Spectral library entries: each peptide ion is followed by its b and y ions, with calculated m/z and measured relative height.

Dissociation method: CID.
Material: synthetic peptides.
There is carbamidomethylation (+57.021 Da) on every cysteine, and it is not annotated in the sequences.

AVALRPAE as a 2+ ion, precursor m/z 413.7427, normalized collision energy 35
BEGIN PEAKS
peak_mz: 148.060, intensity: 2, ion: y1
peak_mz: 171.113, intensity: 30, ion: b2
peak_mz: 242.150, intensity: 10, ion: b3
peak_mz: 316.150, intensity: 12, ion: y3
peak_mz: 328.690, intensity: 5, ion: y6^2
peak_mz: 355.234, intensity: 9, ion: b4
peak_mz: 378.224, intensity: 2, ion: y7^2
peak_mz: 472.251, intensity: 13, ion: y4
peak_mz: 511.335, intensity: 12, ion: b5
peak_mz: 585.336, intensity: 15, ion: y5
peak_mz: 656.373, intensity: 100, ion: y6
peak_mz: 679.425, intensity: 3, ion: b7
END PEAKS

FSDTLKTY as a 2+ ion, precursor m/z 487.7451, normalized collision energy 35
BEGIN PEAKS
peak_mz: 182.081, intensity: 22, ion: y1
peak_mz: 235.108, intensity: 44, ion: b2
peak_mz: 283.129, intensity: 29, ion: y2
peak_mz: 350.135, intensity: 12, ion: b3
peak_mz: 370.695, intensity: 1, ion: y6^2
peak_mz: 397.208, intensity: 4, ion: b7^2
peak_mz: 411.224, intensity: 26, ion: y3
peak_mz: 451.182, intensity: 15, ion: b4
peak_mz: 524.308, intensity: 25, ion: y4
peak_mz: 564.266, intensity: 24, ion: b5
peak_mz: 625.356, intensity: 28, ion: y5
peak_mz: 692.361, intensity: 14, ion: b6
peak_mz: 740.383, intensity: 100, ion: y6
peak_mz: 793.409, intensity: 36, ion: b7
peak_mz: 827.415, intensity: 25, ion: y7
END PEAKS

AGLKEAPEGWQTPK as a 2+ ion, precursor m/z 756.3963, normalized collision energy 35
BEGIN PEAKS
peak_mz: 242.150, intensity: 3, ion: b3
peak_mz: 244.166, intensity: 5, ion: y2
peak_mz: 345.213, intensity: 4, ion: y3
peak_mz: 370.245, intensity: 5, ion: b4
peak_mz: 473.272, intensity: 2, ion: y4
peak_mz: 499.287, intensity: 20, ion: b5
peak_mz: 507.256, intensity: 1, ion: y9^2
peak_mz: 570.325, intensity: 38, ion: b6
peak_mz: 571.777, intensity: 8, ion: y10^2
peak_mz: 634.817, intensity: 1, ion: b12^2
peak_mz: 635.825, intensity: 26, ion: y11^2
peak_mz: 659.351, intensity: 2, ion: y5
peak_mz: 667.377, intensity: 1, ion: b7
peak_mz: 692.367, intensity: 9, ion: y12^2
peak_mz: 716.373, intensity: 14, ion: y6
peak_mz: 720.878, intensity: 3, ion: y13^2
peak_mz: 796.420, intensity: 7, ion: b8
peak_mz: 845.415, intensity: 3, ion: y7
peak_mz: 853.441, intensity: 2, ion: b9
peak_mz: 942.468, intensity: 100, ion: y8
peak_mz: 1013.505, intensity: 60, ion: y9
peak_mz: 1039.521, intensity: 6, ion: b10
peak_mz: 1142.548, intensity: 51, ion: y10
peak_mz: 1167.579, intensity: 7, ion: b11
peak_mz: 1268.627, intensity: 19, ion: b12
peak_mz: 1270.643, intensity: 3, ion: y11
END PEAKS

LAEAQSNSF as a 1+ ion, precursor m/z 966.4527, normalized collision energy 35
BEGIN PEAKS
peak_mz: 314.171, intensity: 4, ion: b3
peak_mz: 367.161, intensity: 3, ion: y3
peak_mz: 385.208, intensity: 11, ion: b4
peak_mz: 454.193, intensity: 13, ion: y4
peak_mz: 513.267, intensity: 55, ion: b5
peak_mz: 582.252, intensity: 45, ion: y5
peak_mz: 600.299, intensity: 33, ion: b6
peak_mz: 653.289, intensity: 35, ion: y6
peak_mz: 714.342, intensity: 51, ion: b7
peak_mz: 782.332, intensity: 28, ion: y7
peak_mz: 801.374, intensity: 100, ion: b8
peak_mz: 853.369, intensity: 2, ion: y8
END PEAKS

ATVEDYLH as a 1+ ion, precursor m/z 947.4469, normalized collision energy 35
BEGIN PEAKS
peak_mz: 269.161, intensity: 7, ion: y2
peak_mz: 401.203, intensity: 5, ion: b4
peak_mz: 432.224, intensity: 43, ion: y3
peak_mz: 516.230, intensity: 20, ion: b5
peak_mz: 547.251, intensity: 48, ion: y4
peak_mz: 676.294, intensity: 39, ion: y5
peak_mz: 679.293, intensity: 66, ion: b6
peak_mz: 775.362, intensity: 34, ion: y6
peak_mz: 792.377, intensity: 100, ion: b7
peak_mz: 876.410, intensity: 5, ion: y7
END PEAKS